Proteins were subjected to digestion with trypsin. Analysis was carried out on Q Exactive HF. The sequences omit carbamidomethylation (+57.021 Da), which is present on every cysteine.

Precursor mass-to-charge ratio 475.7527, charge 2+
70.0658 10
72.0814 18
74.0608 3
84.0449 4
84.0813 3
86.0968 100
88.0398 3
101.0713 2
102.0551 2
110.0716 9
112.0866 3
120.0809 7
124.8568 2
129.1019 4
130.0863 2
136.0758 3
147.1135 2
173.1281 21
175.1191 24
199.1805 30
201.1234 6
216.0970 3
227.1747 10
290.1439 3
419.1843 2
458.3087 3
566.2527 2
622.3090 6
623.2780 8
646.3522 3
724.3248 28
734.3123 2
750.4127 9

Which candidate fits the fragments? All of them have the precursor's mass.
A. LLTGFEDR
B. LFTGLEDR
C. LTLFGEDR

It's A: LLTGFEDR.

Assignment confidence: near certain, 99%
Peak annotations:
74.0608: imm. T
84.0449: imm. E-H2O
86.0968: imm. L/I
88.0398: imm. D
102.0551: imm. E
112.0866: imm. R-NH3
120.0809: imm. F
175.1191: y1
199.1805: a2
227.1747: b2
290.1439: y2
419.1843: y3
566.2527: y4
623.2780: y5
724.3248: y6